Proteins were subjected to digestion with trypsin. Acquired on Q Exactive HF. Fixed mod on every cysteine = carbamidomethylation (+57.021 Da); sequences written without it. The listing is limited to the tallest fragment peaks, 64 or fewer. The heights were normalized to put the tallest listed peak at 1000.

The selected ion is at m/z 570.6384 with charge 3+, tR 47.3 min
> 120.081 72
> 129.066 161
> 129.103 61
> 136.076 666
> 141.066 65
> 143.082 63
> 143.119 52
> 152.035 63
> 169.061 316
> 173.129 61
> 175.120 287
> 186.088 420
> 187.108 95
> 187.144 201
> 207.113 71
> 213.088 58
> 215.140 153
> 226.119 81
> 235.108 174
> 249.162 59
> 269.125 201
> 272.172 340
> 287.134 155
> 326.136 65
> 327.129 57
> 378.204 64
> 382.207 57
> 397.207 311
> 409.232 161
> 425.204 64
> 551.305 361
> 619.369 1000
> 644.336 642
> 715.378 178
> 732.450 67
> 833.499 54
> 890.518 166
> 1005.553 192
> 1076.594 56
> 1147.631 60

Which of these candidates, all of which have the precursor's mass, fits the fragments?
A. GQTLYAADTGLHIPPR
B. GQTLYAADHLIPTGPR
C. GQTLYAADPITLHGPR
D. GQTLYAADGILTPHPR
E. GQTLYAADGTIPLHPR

E
Tally of matched b and y ions: 10 for A, 8 for B, 8 for C, 10 for D and 12 for E.

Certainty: 0.99
Fragment assignments: 619.369 = y5, 136.076 = immonium Y, 186.088 = b2, 272.172 = y2, 169.061 = b2-17, 175.120 = y1, 269.125 = b3-18, 187.144 = internal TL-28, 1005.553 = y9, 235.108 = internal YA, 890.518 = y8, 409.232 = y3, 287.134 = b3, 215.140 = internal TL, 207.113 = internal YA-28, 732.450 = y6, 378.204 = internal TLY, 143.082 = internal AA, 1147.631 = y11, 382.207 = b4-18, 1076.594 = y10, 833.499 = y7